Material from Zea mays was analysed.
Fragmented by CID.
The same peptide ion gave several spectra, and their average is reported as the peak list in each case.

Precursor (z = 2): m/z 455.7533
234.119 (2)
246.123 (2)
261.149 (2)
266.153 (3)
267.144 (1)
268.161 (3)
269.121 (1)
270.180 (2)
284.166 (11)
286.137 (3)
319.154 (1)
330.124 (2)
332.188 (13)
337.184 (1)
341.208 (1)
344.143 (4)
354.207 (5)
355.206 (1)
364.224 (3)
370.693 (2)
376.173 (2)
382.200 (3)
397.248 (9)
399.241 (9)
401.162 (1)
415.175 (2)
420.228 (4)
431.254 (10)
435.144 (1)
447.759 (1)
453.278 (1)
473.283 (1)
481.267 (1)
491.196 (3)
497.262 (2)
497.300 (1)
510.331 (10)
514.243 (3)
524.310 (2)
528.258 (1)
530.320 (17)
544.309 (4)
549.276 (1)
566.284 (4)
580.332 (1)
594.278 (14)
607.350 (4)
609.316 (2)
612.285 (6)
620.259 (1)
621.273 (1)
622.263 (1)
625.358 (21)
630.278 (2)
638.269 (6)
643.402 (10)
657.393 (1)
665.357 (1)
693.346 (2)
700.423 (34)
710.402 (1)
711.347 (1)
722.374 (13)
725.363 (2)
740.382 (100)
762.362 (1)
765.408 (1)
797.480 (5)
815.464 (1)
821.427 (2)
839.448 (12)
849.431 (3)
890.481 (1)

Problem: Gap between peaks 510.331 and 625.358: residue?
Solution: Gap of 115.027 observed, consistent with residue mass 115.027 for aspartate (D).

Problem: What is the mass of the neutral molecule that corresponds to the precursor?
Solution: 909.492 Da, the result of (m/z minus 1.00728) times 2.

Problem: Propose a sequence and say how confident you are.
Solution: AVDDLLHK
Probability: 0.99

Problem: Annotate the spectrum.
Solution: y2 284.166; y3 397.248; y4 510.331; y5 625.358; y6 740.382; y6^2 370.693; y7 839.448; y7^2 420.228; b3 286.137; b4 401.162; b5 514.243; y2-H2O 266.153; y2-NH3 267.144; y5-H2O 607.350; y6-H2O 722.374; b6-H2O 609.316; int. VDD 330.124; int. DDL 344.143; int. LLH 364.224

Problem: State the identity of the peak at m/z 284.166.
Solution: The m/z 284.166 peak is y2, meaning the last 2 residues (HK), charge 1+.

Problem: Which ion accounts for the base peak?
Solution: m/z 740.382 is labelled y6, which refers to the last 6 residues (DDLLHK), charge 1+.

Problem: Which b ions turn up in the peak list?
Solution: b3, b4 and b5.

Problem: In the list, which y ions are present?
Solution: y2, y3, y4, y5, y6 and y7.